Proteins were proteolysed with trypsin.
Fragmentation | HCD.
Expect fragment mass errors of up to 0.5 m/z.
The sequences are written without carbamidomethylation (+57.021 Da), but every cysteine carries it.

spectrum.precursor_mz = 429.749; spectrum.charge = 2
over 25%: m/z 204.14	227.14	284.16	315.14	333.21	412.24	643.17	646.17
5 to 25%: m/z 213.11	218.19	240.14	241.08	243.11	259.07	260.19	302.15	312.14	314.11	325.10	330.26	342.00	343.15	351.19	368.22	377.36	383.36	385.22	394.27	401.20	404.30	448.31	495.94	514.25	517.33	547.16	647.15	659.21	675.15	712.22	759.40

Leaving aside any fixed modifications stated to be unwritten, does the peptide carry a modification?
No, none to report.

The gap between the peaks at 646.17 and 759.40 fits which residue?
The gap is 113.23, which matches leucine or isoleucine (L/I), residue mass 113.08.

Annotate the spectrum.
213.11,b2
218.19,y2
284.16,a3
312.14,b3
315.14,y3-H2O or y6-H2O++
333.21,y3
448.31,y4
547.16,y5
646.17,y6
647.15,y6 isotope
712.22,b7
759.40,y7

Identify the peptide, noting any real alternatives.
VLVVDDAK (confidence 0.99)

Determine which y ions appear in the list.
y2, y3, y4, y5, y6 and y7.